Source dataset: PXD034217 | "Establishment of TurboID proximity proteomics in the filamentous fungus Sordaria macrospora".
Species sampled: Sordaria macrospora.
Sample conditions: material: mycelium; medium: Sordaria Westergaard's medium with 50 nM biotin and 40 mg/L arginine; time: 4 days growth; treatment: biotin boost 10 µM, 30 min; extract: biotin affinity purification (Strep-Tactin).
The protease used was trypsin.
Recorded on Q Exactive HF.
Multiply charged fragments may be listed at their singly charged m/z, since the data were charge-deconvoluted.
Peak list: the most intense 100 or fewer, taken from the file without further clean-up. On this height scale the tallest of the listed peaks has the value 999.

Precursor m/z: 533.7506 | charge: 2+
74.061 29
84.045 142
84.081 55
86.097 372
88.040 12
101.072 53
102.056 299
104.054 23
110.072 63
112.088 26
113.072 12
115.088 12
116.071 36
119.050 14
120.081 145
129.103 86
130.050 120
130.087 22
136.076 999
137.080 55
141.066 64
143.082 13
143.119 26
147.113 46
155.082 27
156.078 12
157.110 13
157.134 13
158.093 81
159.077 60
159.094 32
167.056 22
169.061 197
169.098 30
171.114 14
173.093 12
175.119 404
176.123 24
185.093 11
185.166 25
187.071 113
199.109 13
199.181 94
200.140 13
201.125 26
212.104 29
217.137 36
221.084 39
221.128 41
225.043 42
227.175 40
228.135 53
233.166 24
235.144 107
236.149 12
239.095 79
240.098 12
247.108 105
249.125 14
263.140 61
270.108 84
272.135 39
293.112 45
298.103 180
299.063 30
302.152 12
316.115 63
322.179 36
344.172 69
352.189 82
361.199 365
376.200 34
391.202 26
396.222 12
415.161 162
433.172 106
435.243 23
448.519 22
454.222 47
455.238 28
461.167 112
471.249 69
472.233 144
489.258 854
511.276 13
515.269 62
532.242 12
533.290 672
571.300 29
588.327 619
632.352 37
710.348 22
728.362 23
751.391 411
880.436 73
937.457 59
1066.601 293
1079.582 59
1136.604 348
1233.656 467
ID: EGEYVQWR 99%
Modified residues: none | Chemical formula: C48H67N13O15 | Precursor mass error: -1.2 ppm | Share of listed intensity explained: 56% | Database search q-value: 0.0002 | Protein: dihydroxy-acid dehydratase (SMACR_02039, A0A8S8ZSF6) | Precursor neutral mass: 1065.487 Da
Peaks accounted for: {"84.045": "imm E-H2O", "101.072": "imm Q", "102.056": "a1", "112.088": "imm R-NH3", "136.076": "imm Y", "137.080": "imm Y+i", "157.110": "y1-H2O", "158.093": "y1-NH3", "159.077": "a2", "159.094": "imm W", "169.061": "b2-H2O", "175.119": "y1", "176.123": "y1+i", "187.071": "b2", "200.140": "int VQ-CO", "228.135": "int VQ", "235.144": "int YV-CO", "236.149": "int YV-CO+i", "263.140": "int YV", "293.112": "int EY", "298.103": "b3-H2O", "316.115": "b3", "344.172": "y2-NH3", "361.199": "y2", "376.200": "y5^2", "391.202": "int YVQ", "461.167": "b4-H2O", "471.249": "y3-H2O", "472.233": "y3-NH3", "489.258": "y3", "571.300": "y4-NH3", "588.327": "y4", "751.391": "y5", "880.436": "y6", "937.457": "y7"}